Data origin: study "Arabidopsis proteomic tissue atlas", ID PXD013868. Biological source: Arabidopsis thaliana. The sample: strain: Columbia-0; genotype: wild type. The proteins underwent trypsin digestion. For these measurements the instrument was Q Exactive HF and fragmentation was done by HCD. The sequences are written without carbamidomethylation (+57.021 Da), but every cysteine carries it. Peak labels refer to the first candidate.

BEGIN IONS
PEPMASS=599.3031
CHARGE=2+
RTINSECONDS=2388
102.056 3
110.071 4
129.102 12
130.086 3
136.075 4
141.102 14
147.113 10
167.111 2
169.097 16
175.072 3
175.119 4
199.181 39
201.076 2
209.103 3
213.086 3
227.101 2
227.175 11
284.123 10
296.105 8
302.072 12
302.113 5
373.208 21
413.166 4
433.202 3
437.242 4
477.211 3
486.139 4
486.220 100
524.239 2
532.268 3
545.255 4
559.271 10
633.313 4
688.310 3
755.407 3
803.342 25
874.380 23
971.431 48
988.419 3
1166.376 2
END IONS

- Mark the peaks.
  102.06 = immonium E | 129.10 = y1-H2O | 130.09 = y1-NH3 | 141.10 = internal PA-CO | 147.11 = y1 | 169.10 = internal PA | 199.18 = a2 | 227.10 = internal EP | 227.18 = b2 | 284.12 = internal PAD | 373.21 = y3 | 413.17 = internal PADE | 477.21 = y9-H2O(2+) | 486.22 = y9(2+) | 559.27 = y5 | 688.31 = y6 | 803.34 = y7 | 874.38 = y8 | 971.43 = y9

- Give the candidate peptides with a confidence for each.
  {"LLPADEGEPEK": "99%"}

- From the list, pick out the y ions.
  y1, y3, y5, y6, y7, y8 and y9.